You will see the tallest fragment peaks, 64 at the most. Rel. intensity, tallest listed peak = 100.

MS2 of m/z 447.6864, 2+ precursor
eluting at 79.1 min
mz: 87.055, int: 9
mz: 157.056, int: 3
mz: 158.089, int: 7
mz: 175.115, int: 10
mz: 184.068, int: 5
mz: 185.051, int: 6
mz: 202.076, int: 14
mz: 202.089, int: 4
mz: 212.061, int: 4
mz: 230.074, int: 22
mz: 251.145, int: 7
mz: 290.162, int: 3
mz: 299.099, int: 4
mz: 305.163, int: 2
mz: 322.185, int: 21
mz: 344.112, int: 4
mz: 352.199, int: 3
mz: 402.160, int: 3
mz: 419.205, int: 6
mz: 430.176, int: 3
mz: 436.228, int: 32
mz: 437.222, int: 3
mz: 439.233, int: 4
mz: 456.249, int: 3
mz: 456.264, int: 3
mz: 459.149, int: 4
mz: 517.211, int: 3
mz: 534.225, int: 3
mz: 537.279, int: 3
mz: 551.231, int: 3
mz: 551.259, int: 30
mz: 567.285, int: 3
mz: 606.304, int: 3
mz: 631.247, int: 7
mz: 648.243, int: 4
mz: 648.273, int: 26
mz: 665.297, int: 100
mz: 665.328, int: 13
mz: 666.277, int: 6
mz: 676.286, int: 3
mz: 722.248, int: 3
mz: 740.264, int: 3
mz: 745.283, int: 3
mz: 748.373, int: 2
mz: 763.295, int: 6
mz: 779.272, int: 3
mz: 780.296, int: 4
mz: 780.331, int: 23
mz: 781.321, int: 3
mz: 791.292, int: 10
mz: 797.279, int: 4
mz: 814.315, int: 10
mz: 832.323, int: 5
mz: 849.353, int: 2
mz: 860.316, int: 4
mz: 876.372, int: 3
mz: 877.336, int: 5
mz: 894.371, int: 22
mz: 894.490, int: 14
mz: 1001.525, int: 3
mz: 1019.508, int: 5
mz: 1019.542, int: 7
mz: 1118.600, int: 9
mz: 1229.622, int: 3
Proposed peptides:
1) [Carbamidomethyl]-GDNDNFR (confidence 90%)
Modifications: carbamidomethylation on the N-terminus; Mass error: -5.0 ppm; Explained intensity: 56%; Backbone bonds with an ion: 5 of 6; Protein match: Urease subunit beta (ureB, P69996); Taxon: Helicobacter pylori; Precursor neutral mass: 893.358 Da; Order not shown by the fragments: F6-R7
Peak annotations:
322.185: y2
436.228: y3
551.259: y4
665.297: y5
780.331: y6
230.074: b2
459.149: b4
305.163: y2-NH3
419.205: y3-NH3
534.225: y4-NH3
648.273: y5-NH3
763.295: y6-NH3
87.055: a1
894.371: prec

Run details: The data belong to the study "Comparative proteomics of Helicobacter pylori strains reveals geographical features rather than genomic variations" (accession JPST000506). Sample details: organism: Helicobacter pylori. Enzyme: trypsin.